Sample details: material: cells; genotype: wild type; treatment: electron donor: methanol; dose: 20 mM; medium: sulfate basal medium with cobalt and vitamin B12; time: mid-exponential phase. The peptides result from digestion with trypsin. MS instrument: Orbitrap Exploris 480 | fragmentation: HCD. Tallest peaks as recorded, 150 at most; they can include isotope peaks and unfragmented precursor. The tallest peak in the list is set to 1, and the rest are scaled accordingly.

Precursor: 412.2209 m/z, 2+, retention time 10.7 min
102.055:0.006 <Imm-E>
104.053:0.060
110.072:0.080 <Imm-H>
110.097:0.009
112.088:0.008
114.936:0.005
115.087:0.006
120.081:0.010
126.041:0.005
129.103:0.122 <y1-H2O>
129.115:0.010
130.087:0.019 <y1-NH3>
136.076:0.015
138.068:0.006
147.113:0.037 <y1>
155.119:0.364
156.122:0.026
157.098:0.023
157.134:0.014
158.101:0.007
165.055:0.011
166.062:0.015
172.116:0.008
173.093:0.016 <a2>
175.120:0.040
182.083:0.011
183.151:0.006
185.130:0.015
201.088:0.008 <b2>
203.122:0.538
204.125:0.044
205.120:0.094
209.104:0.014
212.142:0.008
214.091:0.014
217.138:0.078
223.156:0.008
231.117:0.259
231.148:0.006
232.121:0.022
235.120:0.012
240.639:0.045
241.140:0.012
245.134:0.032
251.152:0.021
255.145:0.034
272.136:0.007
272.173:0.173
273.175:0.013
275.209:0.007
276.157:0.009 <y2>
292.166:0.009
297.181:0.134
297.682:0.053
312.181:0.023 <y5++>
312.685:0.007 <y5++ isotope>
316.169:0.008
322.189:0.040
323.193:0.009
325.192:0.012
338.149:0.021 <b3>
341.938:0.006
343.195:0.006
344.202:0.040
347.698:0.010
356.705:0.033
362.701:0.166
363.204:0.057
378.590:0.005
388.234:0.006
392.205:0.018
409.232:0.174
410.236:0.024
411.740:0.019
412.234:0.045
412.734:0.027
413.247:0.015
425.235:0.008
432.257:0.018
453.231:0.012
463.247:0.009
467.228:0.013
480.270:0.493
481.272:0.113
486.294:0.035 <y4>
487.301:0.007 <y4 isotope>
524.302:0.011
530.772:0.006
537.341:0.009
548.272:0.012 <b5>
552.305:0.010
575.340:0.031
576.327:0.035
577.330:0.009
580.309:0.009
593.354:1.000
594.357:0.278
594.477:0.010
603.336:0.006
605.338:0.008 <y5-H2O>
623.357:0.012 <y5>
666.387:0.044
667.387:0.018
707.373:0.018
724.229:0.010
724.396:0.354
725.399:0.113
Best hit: AEHPIEK, low, 40%